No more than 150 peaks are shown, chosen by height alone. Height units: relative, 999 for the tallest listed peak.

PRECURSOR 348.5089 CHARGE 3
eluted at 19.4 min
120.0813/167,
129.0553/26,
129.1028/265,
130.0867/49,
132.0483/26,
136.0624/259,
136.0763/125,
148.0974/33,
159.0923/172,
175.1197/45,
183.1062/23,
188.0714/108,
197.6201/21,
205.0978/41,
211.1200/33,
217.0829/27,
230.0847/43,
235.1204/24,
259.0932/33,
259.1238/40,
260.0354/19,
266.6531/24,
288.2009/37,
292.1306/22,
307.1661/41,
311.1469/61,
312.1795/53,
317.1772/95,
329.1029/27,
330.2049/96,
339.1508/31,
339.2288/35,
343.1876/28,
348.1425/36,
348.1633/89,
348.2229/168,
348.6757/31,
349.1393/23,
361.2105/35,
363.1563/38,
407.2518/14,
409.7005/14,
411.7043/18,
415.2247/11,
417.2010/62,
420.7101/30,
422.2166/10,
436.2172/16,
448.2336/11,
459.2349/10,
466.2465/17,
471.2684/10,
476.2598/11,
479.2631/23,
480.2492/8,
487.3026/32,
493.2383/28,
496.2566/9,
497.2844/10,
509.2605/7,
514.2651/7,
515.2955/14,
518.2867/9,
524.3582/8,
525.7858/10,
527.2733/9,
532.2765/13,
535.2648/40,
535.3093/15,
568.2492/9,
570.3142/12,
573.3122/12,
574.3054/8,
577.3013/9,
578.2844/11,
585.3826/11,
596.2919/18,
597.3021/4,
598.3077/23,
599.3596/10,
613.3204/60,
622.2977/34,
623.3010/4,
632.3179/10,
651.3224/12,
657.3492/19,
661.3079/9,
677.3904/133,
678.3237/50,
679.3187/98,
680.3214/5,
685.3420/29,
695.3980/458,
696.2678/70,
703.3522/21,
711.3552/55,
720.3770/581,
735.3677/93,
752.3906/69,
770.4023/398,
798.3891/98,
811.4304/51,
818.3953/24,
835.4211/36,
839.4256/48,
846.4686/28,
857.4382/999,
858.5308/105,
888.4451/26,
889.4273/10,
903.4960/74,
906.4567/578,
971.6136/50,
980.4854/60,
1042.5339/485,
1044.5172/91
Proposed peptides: {"HARGSSRSW": "confident"}
PTMs: none
Molecular formula: C43H66N18O13
Precursor mass error: -0.8 ppm
Matched intensity: 18%
Bonds covered: 8 of 8
Taxon: Homo sapiens
Residues the ladder does not order: none
Assigned peaks: y8 = 906.4567 | Imm-W = 159.0923 | y6 = 679.3187 | b7-17 = 735.3677 | b7 = 752.3906 | a8 = 811.4304 | b8 = 839.4256 | y1 = 205.0978 | y4 = 535.2648 | y7 = 835.4211 | y5 = 622.2977 | y8-18 = 888.4451 | y7-17 = 818.3953 | b3(2+) = 183.1062 | y2 = 292.1306 | b6 = 596.2919 | b8-17(2+) = 411.7043 | y7-17(2+) = 409.7005 | b6-18 = 578.2844 | y3 = 448.2336 | y8-17 = 889.4273 | y6-18 = 661.3079 | b5 = 509.2605 | y6 iso1 = 680.3214 | y5 iso1 = 623.3010

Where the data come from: The origin of the sample is Homo sapiens. Recorded for this sample: material: lung tumor tissue; clinical group: non-small cell lung carcinoma; extract: MHC class I immunoprecipitation (W6/32), eluted peptides. Proteolytic digestion was not part of the sample preparation. Which instrument? orbitrap.